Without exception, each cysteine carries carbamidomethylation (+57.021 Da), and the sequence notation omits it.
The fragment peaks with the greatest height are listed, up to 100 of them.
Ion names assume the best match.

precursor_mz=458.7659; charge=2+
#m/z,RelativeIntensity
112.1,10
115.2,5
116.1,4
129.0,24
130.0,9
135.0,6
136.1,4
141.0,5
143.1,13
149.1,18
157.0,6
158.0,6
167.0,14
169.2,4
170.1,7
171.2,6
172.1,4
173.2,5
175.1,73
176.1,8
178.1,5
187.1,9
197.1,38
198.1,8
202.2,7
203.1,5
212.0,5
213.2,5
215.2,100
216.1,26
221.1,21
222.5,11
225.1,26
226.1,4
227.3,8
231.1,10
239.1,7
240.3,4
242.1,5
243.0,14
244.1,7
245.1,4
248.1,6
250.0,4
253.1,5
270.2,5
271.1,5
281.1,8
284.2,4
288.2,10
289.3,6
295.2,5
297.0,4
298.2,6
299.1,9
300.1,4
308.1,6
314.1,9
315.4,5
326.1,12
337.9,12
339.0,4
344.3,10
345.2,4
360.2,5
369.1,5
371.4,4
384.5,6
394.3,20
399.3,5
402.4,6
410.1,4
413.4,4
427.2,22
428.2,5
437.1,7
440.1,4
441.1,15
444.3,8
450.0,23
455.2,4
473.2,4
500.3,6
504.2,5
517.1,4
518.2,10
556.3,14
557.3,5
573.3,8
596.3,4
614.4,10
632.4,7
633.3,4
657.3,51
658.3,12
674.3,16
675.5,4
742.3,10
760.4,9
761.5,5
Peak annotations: 175.1: y1; 288.2: y2; 444.3: y3; 573.3: y4; 674.3: y5; 337.9: y5^2; 394.3: y6^2; 130.0: b1; 243.0: b2; 344.3: b3; 473.2: b4; 742.3: b6; 157.0: y1-H2O; 158.0: y1-NH3; 270.2: y2-H2O; 271.1: y2-NH3; 427.2: y3-NH3; 556.3: y4-NH3; 657.3: y5-NH3; 225.1: b2-H2O; 326.1: b3-H2O; 455.2: b4-H2O; 215.2: a2; 450.0: parent-H2O^2; 428.2: y3-NH3 13C; 557.3: y4-NH3 13C; 658.3: y5-NH3 13C; 675.5: y5 13C
Proposed peptide: (fo)-TLTERLR
Est. probability: 0.80
Other possibilities: T(fo)LTERLR (confidence 0.10)
The peaks do not settle the modification site.
Observed mass: 915.517 Da

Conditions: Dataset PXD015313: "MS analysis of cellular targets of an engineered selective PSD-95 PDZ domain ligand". The sample derives from Rattus norvegicus. Conditions of this sample: strain: Sprague-Dawley; material: brain lysate pull-down; extract: streptavidin pull-down, in-gel tryptic digest. Digestion of the proteins employed trypsin. Mass spectrometer: Orbitrap Fusion Lumos. Fragmentation method: HCD. Expect fragment mass errors of up to 0.5 m/z.